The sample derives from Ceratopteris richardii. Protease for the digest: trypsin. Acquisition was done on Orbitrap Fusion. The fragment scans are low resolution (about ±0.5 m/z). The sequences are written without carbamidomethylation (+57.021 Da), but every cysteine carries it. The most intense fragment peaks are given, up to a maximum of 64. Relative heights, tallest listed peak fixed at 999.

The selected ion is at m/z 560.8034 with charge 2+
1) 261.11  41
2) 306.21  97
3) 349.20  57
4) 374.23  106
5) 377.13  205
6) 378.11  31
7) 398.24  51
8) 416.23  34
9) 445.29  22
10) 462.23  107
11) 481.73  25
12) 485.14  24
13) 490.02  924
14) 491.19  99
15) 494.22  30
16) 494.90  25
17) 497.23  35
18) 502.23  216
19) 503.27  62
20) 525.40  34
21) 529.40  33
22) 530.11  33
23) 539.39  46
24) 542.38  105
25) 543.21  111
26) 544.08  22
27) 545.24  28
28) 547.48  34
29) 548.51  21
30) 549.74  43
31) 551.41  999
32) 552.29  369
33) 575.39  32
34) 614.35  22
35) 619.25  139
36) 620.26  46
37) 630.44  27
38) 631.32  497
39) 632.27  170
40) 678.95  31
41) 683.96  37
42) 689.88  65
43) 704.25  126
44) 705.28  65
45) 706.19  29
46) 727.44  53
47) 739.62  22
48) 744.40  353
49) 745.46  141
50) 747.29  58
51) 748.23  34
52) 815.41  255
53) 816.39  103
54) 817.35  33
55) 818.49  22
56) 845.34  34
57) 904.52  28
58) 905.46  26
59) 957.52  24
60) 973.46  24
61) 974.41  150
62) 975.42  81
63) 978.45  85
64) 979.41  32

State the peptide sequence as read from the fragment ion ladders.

Neutral mass 1119.592 Da (precursor m/z 560.8034, 2+).

The y series is read from the C-terminus and starts from water plus a proton (19.018):
y ion 374.23: +355.21 = unidentified residues
y ion 502.23: +128.00 = K/Q
y ion 631.32: +129.09 = E
y ion 744.40: +113.08 = L/I
y ion 815.41: +71.01 = A
y ion 978.45: +163.04 = Y
Subtract the last y ion from the whole peptide (MH+): 142.15 = a mass that would fit A + A

From a start of one proton (1.007), the b ions read from the N-terminal end:
b ion 306.21: +305.20 = unidentified residues
b ion 377.13: +70.92 = A
b ion 619.25: +242.12 = possibly E + L/I, or K/Q + N (order not shown)
b ion 747.29: +128.04 = K/Q
b ion 974.41: +227.12 = possibly A + R, or K/Q + V, or L/I + N (order not shown)
MH+ less water exceeds the last b ion by 128.18, corresponding to K/Q

Combined: [gap 142.15]YALE(K/Q)[gap 227.12](K/Q). These steps give only the mass of each gap. I and L are not distinguished.

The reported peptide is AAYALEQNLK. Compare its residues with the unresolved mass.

142.15 Da is AA, whose residues add up to 142.074.
227.12 Da is NL, whose residues add up to 227.127.
Peptide mass: 1119.592 Da (calculated).

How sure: very high, 99%
Fragment ions: 374.23 y3; 502.23 y4; 631.32 y5; 744.40 y6; 815.41 y7; 978.45 y8; 306.21 b3; 377.13 b4; 619.25 b6; 747.29 b7; 974.41 b9; 614.35 y5-NH3; 727.44 y6-NH3; 349.20 a4; 462.23 a5; 490.02 y8++ or b5; 551.41 precursor-H2O++; 378.11 b4 iso1; 503.27 y4 iso1; 620.26 b6 iso1; 632.27 y5 iso1; 745.46 y6 iso1; 748.23 b7 iso1; 816.39 y7 iso1; 975.42 b9 iso1; 979.41 y8 iso1